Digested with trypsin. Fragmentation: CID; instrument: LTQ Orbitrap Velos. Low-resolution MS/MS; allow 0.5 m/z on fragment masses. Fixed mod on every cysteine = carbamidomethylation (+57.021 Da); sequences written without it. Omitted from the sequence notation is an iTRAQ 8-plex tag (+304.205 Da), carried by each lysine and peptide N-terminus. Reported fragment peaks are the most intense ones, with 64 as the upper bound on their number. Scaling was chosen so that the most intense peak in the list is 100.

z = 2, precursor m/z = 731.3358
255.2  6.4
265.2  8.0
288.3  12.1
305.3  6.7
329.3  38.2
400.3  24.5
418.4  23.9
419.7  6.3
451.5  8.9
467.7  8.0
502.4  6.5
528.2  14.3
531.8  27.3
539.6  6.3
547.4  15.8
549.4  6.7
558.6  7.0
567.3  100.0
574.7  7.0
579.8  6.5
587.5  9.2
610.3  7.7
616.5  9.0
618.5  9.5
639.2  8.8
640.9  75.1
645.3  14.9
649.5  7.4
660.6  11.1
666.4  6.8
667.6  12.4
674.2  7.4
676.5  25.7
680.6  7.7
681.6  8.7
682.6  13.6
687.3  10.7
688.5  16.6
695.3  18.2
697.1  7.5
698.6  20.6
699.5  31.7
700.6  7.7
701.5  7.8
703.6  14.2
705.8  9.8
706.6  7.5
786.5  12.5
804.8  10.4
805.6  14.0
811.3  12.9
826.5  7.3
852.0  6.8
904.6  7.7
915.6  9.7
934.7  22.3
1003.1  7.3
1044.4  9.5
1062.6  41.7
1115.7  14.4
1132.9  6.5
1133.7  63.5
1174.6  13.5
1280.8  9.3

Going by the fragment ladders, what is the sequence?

Since the precursor at m/z 731.3358 has charge 2+, its neutral mass is 1460.657 Da.

In the y series, reading runs from the C-terminus and begins at water plus a proton (19.018):
y2 329.3: +310.3 = possibly F + Y, or M(+15.99) + Y (order not shown)
y3 400.3: +71.0 = A
y4 528.2: +127.9 = Q
y6 786.5: +258.3 = possibly E + E
y7 915.6: +129.1 = E
y8 1044.4: +128.8 = E
Remainder from the last y ion to MH+: 417.3 = L/I with the terminal +304.21

For the b series, read from the N-terminus and start from a proton (1.007):
b1 418.4: +417.4 = L/I with the terminal +304.21
b2 547.4: +129.0 = E
b3 676.5: +129.1 = E
b4 805.6: +129.1 = E
b5 934.7: +129.1 = E
b6 1062.6: +127.9 = Q
b7 1133.7: +71.1 = A
b8 1280.8: +147.1 = possibly F, or M(+15.99)
Whole peptide (MH+, less water) minus the last b ion: 162.9 = Y

Reading, N- to C-terminus: LEEEEQA[147.1]Y (unresolved stretches are given as masses). L = Leu or Ile.

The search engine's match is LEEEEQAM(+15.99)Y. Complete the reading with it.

Gap 147.1 -> M(+15.99) (147.035)
Whole peptide: calculated 1460.665 Da, measured 1460.657.

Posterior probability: 0.99
What each peak is: 329.3 is y2+; 400.3 is y3+; 418.4 is b1+; 528.2 is y4+; 547.4 is b2+; 676.5 is b3+; 786.5 is y6+; 805.6 is b4+; 915.6 is y7+; 934.7 is b5+; 1044.4 is y8+; 1062.6 is b6+; 1115.7 is b7-H2O+; 1133.7 is b7+; 1280.8 is b8+